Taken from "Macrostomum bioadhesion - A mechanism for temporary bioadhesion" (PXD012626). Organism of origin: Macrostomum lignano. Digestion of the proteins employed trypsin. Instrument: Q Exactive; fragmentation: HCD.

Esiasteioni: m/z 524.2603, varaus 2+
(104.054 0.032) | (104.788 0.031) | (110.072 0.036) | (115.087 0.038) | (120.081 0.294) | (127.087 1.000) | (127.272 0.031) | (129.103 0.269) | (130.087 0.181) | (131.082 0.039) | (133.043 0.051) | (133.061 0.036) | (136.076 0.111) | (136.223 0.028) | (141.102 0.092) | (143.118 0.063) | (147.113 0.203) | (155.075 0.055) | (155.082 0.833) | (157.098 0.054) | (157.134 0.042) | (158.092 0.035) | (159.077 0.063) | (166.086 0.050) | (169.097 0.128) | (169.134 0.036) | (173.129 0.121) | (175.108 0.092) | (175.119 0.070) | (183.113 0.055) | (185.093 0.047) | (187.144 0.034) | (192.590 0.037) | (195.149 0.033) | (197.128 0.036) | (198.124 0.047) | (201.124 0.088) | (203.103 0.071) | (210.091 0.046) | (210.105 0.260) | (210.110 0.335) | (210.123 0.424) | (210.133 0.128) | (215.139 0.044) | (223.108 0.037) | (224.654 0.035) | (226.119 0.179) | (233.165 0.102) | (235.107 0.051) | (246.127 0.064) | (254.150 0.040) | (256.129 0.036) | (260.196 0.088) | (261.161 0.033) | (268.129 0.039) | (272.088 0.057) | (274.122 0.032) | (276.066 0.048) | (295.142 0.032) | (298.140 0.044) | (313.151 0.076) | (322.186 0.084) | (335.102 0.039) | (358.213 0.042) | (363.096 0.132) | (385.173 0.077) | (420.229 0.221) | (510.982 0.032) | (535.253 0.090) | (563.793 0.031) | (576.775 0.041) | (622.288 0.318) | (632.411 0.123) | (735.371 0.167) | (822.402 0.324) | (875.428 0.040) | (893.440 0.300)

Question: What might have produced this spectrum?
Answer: GPASLSDC[Carbamidomethyl]LK (confidence 0.99)

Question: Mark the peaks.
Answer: a2 at 127.087, y1-H2O at 129.103, y1-NH3 at 130.087, internal AS-CO at 131.082, C(cam) immonium at 133.043, internal PA-CO at 141.102, y1 at 147.113, b2 at 155.082, internal AS at 159.077, internal PA at 169.097, internal SL-CO at 173.129, internal SL-H2O at 183.113, a3 at 198.124, internal SL at 201.124, b3 at 226.119, internal C[Carbamidomethyl]L-CO at 246.127, internal PAS at 256.129, y2 at 260.196, internal C[Carbamidomethyl]L at 274.122, internal DC[Carbamidomethyl] at 276.066, b4-H2O at 295.142, b4 at 313.151, internal SDC[Carbamidomethyl] at 363.096, y3 at 420.229, y4 at 535.253, y5 at 622.288, y6 at 735.371, y7 at 822.402, y8-H2O at 875.428, y8 at 893.440

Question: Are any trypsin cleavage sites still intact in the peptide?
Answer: It has none.